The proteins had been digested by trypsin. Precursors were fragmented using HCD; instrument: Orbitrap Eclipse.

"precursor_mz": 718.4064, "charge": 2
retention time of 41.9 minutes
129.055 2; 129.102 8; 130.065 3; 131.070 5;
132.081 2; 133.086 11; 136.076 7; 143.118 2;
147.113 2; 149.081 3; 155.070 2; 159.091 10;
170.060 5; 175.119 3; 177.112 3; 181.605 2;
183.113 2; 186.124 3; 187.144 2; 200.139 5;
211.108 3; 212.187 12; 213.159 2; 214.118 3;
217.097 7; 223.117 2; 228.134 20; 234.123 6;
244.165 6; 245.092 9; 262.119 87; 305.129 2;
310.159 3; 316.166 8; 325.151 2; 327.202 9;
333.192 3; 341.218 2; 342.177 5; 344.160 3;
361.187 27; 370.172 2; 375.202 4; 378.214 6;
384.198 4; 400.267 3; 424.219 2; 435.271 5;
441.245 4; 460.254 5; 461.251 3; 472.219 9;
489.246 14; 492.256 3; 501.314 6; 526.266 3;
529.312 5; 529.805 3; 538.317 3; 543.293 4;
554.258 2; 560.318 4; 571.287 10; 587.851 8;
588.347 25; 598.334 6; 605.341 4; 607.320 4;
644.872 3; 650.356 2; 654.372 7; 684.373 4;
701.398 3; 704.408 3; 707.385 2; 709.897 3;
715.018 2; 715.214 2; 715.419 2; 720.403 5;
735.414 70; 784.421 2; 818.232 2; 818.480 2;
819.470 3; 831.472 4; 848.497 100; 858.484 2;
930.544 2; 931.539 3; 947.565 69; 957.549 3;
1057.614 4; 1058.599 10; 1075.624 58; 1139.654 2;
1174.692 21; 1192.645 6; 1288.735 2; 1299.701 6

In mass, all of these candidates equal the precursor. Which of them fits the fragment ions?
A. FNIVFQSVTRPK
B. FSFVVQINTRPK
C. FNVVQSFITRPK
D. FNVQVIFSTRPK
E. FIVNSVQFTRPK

(D)
b and y ions matched: 11 for A, 7 for B, 15 for C, 19 for D and 7 for E.

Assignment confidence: secure, 99%
Peaks accounted for: y1 (147.11), y2 (244.17), y3 (400.27), y4 (501.31), y5 (588.35), y6 (735.41), y7 (848.50), y8 (947.57), y9 (1075.62), y9++ (538.32), y10 (1174.69), y10++ (587.85), y11 (1288.74), y11++ (644.87), b2 (262.12), b3 (361.19), b4 (489.25), b6 (701.40), b10 (1192.65), y1-H2O (129.10), y7-NH3 (831.47), y8-NH3 (930.54), y9-H2O (1057.61), y9-NH3 (1058.60), y9-H2O++ (529.31), y9-NH3++ (529.81), b2-NH3 (245.09), b3-NH3 (344.16), b4-NH3 (472.22), b5-NH3 (571.29), b6-NH3 (684.37), a2 (234.12), a3 (333.19), a4 (461.25), precursor-NH3++ (709.90), internal NV-CO (186.12), internal VQ-CO (200.14), internal VI (213.16), internal NV (214.12), internal VQ (228.13), internal VQV (327.20), internal QVI (341.22), internal NVQ (342.18), internal NVQV (441.25), internal FSTR (492.26)